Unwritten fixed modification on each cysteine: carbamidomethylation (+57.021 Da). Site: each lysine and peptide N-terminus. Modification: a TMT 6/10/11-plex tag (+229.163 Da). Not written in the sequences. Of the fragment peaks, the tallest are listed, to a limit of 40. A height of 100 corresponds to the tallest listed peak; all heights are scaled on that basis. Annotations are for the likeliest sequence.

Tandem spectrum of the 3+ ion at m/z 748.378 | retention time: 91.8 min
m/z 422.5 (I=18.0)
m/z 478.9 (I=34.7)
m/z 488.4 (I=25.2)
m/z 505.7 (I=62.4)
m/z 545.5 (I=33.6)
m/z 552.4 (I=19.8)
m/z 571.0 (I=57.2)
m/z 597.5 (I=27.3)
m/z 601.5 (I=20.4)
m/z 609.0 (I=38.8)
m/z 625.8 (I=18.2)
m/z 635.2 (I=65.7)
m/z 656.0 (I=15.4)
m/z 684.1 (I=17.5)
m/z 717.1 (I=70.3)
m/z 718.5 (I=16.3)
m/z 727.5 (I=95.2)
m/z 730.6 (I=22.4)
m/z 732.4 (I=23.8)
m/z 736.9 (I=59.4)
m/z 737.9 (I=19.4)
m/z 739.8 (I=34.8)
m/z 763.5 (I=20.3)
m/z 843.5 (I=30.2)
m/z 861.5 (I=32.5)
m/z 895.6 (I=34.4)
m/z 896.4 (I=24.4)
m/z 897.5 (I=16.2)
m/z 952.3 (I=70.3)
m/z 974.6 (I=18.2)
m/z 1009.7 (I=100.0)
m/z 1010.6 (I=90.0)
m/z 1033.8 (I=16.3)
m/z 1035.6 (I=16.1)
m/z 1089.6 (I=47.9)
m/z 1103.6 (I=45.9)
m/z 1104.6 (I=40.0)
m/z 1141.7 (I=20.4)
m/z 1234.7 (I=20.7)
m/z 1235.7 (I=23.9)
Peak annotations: 488.4 [y4] | 601.5 [y5] | 1009.7 [y9] | 505.7 [y9++] | 571.0 [y10++] | 635.2 [y11++] | 861.5 [b7] | 974.6 [b8] | 1103.6 [b9] | 552.4 [b9++] | 1234.7 [b10] | 843.5 [b7-H2O] | 609.0 [b10-H2O++] | 1104.6 [b9 13C]
Suggested sequence: VSGEN[Deamidated]GSLEMPSSHILAER
Conf.: fairly high
Bond coverage: 6 of 18
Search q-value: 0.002
From protein: Zinc fingers and homeoboxes protein 3 (ZHX3, Q9H4I2)
Organism: Homo sapiens
Precursor neutral mass: 2242.112 Da
Residues the ladder does not order: V1-S7, P11-H14, L16-R19

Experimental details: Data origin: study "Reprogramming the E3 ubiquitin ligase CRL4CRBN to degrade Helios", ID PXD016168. Biological source: Homo sapiens. Experimental condition: run type: fraction series; strain: Jurkat; material: cells; health: T-cell acute lymphoblastic leukemia cell line; time: 4 hours; tmt channels: vehicle (DMSO) x3, ALV1 1 µM, ALV2 1 µM; fraction: 15. Enzymatic digestion was performed using trypsin. Data were collected with CID fragmentation on Orbitrap Fusion Lumos. Expect fragment mass errors of up to 0.5 m/z.